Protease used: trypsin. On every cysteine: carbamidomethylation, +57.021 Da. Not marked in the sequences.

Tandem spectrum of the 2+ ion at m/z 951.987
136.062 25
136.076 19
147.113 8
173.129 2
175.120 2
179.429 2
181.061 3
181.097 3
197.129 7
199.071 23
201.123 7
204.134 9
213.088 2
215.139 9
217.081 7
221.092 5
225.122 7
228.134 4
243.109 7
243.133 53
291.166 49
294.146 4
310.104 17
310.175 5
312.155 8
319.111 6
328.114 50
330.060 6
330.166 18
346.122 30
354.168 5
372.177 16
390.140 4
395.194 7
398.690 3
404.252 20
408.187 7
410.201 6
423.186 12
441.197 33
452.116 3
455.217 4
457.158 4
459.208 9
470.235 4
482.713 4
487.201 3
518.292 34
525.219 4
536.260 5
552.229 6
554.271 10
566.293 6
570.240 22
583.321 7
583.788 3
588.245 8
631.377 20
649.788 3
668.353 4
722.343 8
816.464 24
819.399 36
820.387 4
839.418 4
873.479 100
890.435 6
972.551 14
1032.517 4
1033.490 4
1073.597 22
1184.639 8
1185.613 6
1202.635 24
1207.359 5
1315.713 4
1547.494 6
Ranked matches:
1. ESELEIETVGGQLNISGK, 99%
Modified residues: none | Elemental formula: C80H135N21O32 | Monoisotopic mass: 1901.9582 Da | Neutral mass: 1901.959 Da
What each peak is: 147.113 is y1 | 173.129 is internal TV-28 | 199.071 is b2-18 | 201.123 is internal TV | 204.134 is y2 | 215.139 is internal EL-28 | 217.081 is b2 | 225.122 is internal EL-18 | 228.134 is internal LN | 243.109 is internal GGQ | 243.133 is internal EL | 291.166 is y3 | 312.155 is internal SEL-18 | 328.114 is b3-18 | 330.166 is internal SEL | 346.122 is b3 | 354.168 is internal ELE-18 | 372.177 is internal ELE | 404.252 is y4 | 441.197 is b4-18 | 459.208 is b4 | 518.292 is y5 | 570.240 is b5-18 | 588.245 is b5 | 631.377 is y6 | 816.464 is y8 | 873.479 is y9 | 972.551 is y10 | 1073.597 is y11 | 1184.639 is y12-18 | 1185.613 is y12-17 | 1202.635 is y12 | 1315.713 is y13